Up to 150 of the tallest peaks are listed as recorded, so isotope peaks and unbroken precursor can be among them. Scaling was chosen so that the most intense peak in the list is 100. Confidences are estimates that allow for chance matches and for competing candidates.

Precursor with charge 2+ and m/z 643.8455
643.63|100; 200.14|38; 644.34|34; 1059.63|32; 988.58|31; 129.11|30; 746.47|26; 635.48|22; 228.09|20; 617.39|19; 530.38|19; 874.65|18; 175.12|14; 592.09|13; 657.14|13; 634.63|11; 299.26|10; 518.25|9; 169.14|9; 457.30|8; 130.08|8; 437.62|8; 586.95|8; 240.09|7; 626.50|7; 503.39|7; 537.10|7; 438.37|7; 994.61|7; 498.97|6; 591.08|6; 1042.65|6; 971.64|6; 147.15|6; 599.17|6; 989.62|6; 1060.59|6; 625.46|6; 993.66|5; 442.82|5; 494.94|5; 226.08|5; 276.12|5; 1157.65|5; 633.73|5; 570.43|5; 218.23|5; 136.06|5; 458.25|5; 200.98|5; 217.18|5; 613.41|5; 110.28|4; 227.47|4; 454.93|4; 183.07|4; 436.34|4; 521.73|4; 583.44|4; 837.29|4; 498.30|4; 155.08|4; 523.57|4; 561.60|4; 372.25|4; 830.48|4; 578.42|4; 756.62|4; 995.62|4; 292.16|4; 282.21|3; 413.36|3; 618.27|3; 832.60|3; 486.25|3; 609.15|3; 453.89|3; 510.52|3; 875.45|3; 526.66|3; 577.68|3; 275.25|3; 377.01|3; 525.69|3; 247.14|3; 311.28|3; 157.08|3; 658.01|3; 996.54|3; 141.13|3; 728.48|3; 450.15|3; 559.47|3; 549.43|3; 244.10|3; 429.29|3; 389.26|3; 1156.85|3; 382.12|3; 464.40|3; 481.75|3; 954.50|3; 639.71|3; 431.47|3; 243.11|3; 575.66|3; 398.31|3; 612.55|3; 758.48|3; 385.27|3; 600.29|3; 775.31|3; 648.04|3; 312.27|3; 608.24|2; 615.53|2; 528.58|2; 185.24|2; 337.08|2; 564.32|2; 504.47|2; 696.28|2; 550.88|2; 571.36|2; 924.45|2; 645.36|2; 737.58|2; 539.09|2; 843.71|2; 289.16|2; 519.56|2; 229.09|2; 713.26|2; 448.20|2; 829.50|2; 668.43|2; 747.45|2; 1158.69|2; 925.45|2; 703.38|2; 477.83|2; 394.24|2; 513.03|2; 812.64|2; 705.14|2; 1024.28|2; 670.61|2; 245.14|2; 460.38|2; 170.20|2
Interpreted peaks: y1 +R = 175.12, y2 +T = 276.12, y3 +I = 389.26, y4 +N = 503.39, y5 +N = 617.39, y6 +E = 746.47, y7 +K = 874.65, y8 +N = 988.58, y8^2 = 494.94, y9 +A = 1059.63, y9^2 = 530.38, y10^2 +L = 586.95, b2 +NL = 228.09, b3 +A = 299.26, b4 +N = 413.36, y3-NH3 = 372.25, y6-H2O = 728.48, b3-NH3 = 282.21, b9-H2O = 993.66, a2 = 200.14, a4 = 385.27, y4 M+1 = 504.47, y5 M+1 = 618.27, y6 M+1 = 747.45, y8 M+1 = 989.62, y9 M+1 = 1060.59
Top hit: NLANKENNITR
Probability correct: 99%
Calculated mass: 1285.6739 Da
Bond coverage: 10 of 10
Protein match: Bifunctional chorismate mutase/prephenate dehydratase (pheA, P57472)
Position in protein: 269-279
Neutral mass: 1285.676 Da

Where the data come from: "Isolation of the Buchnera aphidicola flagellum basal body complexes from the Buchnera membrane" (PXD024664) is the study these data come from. The sample analysed here came from Buchnera aphidicola str. APS (Acyrthosiphon pisum). Sample details: strain: APS (symbiont of Acyrthosiphon pisum); material: Buchnera cells isolated from pea aphids; host: Acyrthosiphon pisum line LSR1, 4th instar. The protease here was trypsin. The mass spectrometer used for acquisition was Orbitrap Fusion. Expect fragment mass errors of up to 0.5 m/z.